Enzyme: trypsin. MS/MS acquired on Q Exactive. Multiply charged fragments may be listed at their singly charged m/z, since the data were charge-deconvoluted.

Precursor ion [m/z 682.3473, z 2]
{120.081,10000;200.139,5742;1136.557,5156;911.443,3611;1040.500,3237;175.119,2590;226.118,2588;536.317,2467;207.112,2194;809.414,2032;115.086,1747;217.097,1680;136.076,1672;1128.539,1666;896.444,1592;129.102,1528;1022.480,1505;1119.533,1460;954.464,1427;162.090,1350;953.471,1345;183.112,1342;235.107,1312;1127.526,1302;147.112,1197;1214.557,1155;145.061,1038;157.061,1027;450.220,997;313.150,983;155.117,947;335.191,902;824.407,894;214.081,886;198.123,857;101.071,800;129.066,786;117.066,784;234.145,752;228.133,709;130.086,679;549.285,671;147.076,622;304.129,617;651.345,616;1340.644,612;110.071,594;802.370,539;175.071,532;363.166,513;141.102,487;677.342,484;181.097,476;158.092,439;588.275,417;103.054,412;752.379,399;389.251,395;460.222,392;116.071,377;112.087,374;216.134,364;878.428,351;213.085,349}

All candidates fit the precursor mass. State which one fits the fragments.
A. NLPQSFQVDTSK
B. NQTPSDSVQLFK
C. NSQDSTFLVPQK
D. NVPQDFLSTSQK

Option A: NLPQSFQVDTSK. Ion types: b and y; matched: 10 for A, 1 for B, 1 for C and 1 for D.

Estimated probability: 99%
Fragment annotation: immonium F (120.08) | a2 (200.14) | y10 (1136.56) | y8 (911.44) | int(PQ) (226.12) | int(SF-28) (207.11) | int(SF-18) (217.10) | y1-18 (129.10) | y9-17 (1022.48) | y10-17 (1119.53) | int(SF) (235.11) | y1 (147.11) | y4 (450.22) | int(PQS) (313.15) | y3 (335.19) | y7 (824.41) | int(PQ-28) (198.12) | immonium Q (101.07) | y2 (234.15) | b2 (228.13) | y1-17 (130.09) | y5 (549.29) | int(QSF) (363.17) | y6 (677.34) | int(PQSFQ) (588.28) | y2-18 (216.13)